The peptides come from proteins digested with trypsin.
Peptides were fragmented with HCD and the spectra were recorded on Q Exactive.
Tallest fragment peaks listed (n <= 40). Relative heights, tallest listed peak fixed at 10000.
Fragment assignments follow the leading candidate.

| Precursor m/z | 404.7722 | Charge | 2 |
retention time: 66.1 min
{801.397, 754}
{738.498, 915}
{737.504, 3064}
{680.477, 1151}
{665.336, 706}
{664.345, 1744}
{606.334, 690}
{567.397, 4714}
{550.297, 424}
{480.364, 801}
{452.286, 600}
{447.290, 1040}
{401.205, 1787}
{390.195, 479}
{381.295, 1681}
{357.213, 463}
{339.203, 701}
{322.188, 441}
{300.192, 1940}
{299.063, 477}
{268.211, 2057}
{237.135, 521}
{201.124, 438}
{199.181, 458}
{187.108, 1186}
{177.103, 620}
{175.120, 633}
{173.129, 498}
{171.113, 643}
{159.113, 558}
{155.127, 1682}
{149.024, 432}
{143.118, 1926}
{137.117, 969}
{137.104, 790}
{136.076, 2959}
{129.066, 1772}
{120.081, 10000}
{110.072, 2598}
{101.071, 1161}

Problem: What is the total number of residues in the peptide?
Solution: Its length is 8 residues.

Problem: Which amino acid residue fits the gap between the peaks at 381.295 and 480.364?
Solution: The gap amounts to 99.069; the matching residue is valine (V) at residue mass 99.068.

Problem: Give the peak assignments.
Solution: 155.127: y1 +K[Label:13C(6)15N(2)], 268.211: y2 +L, 381.295: y3 +L, 480.364: y4 +V, 567.397: y5 +S, 680.477: y6 +L, 737.504: y7 +G, 129.066: b2 +AG, 137.117: y1-H2O, 101.071: a2, 300.192: internal-LSV, 357.213: internal-GLSV

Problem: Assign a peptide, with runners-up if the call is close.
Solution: AGLSVLLK[Label:13C(6)15N(2)] (confidence 99%)

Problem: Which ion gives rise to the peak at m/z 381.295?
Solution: Ion y3 is the peak at m/z 381.295: the last 3 residues (LLK), charge 1+.

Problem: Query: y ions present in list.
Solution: y1, y2, y3, y4, y5, y6 and y7.

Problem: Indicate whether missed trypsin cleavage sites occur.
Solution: No missed sites.

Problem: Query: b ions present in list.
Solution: b2.